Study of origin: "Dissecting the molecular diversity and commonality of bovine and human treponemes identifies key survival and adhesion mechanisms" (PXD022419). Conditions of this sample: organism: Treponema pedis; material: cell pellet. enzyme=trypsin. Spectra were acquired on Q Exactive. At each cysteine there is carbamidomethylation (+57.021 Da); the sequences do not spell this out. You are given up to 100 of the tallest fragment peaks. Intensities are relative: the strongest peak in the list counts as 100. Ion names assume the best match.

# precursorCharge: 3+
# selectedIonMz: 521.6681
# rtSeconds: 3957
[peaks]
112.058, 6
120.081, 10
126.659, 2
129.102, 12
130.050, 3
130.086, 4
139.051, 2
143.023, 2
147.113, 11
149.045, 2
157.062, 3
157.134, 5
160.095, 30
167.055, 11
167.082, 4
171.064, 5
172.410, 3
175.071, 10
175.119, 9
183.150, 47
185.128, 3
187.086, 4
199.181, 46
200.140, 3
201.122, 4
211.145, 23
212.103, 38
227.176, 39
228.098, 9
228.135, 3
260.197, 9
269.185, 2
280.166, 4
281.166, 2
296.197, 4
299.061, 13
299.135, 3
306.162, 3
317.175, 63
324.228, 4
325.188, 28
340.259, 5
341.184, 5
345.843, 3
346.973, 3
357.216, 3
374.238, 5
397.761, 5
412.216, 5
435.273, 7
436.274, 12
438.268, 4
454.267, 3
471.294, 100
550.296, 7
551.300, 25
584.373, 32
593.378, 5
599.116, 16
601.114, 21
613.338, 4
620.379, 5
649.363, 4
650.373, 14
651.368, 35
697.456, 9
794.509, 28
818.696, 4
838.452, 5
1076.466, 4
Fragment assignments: 147.113 = y1 +K, 260.197 = y2 +I, 374.238 = y3 +N, 471.294 = y4 +P, 584.373 = y5 +L, 697.456 = y6 +I, 794.509 = y7 +P, 397.761 = y7^2, 227.176 = b2 +LI, 340.259 = b3 +L, 129.102 = y1-H2O, 130.086 = y1-NH3, 357.216 = y3-NH3, 454.267 = y4-NH3, 199.181 = a2, 324.228 = int. LPI, 325.188 = int. LPN, 438.268 = int. ILPN
Best candidate: LILATGSLPILPNIK
Certainty: confident
Competing matches: n/a
Modifications: none
Chemical formula: C74H131N17O19
Error: +1.1 ppm
Explained intensity: 40%
Bond coverage: 9 of 14
Neutral mass: 1561.982 Da
Stretches of unproven order: A4-L8